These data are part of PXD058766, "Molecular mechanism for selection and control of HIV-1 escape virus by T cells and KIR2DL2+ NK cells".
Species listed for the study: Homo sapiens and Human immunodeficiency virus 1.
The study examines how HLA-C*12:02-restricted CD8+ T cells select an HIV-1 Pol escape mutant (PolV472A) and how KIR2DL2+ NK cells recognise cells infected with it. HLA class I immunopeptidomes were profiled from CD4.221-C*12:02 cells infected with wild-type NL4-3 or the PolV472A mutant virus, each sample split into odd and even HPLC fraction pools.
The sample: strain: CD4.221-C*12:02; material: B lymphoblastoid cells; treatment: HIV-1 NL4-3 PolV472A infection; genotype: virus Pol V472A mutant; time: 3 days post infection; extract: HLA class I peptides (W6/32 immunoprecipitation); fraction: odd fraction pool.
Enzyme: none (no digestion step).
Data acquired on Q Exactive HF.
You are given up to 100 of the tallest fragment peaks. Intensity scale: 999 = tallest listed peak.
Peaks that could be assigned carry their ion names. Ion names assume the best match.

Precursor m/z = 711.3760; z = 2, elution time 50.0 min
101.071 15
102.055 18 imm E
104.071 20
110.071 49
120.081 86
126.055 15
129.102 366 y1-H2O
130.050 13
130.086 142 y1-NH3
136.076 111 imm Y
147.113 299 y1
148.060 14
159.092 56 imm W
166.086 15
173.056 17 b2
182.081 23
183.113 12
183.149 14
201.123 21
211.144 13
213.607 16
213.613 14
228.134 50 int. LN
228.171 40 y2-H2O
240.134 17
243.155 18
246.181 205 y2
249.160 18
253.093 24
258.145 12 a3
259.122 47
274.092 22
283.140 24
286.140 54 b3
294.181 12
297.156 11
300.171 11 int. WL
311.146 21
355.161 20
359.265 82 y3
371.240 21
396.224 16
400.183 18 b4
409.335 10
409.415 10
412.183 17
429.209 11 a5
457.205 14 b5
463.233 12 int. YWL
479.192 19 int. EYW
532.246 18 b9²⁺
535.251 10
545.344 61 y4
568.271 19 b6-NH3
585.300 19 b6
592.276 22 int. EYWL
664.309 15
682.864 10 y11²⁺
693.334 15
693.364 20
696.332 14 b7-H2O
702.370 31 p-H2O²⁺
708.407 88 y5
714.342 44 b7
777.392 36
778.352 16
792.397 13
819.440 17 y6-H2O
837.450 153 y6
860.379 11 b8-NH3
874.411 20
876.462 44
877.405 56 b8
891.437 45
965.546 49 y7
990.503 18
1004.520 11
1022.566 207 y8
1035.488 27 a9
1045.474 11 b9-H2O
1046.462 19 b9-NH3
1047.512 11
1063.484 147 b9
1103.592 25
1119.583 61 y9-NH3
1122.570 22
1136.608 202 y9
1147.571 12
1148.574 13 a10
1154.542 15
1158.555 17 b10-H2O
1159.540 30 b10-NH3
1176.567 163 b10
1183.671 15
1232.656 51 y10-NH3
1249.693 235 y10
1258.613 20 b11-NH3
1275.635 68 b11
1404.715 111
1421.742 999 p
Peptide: GDLNGKEYWLVK
P(correct): 0.99
Chemical formula: C66H100N16O19
Explained intensity: 80%
Bonds covered: 11 of 11
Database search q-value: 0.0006
Source protein: Cathepsin S (CTSS, P25774)
Location: 286-297
Protein's organism: Homo sapiens
Observed mass: 1420.737 Da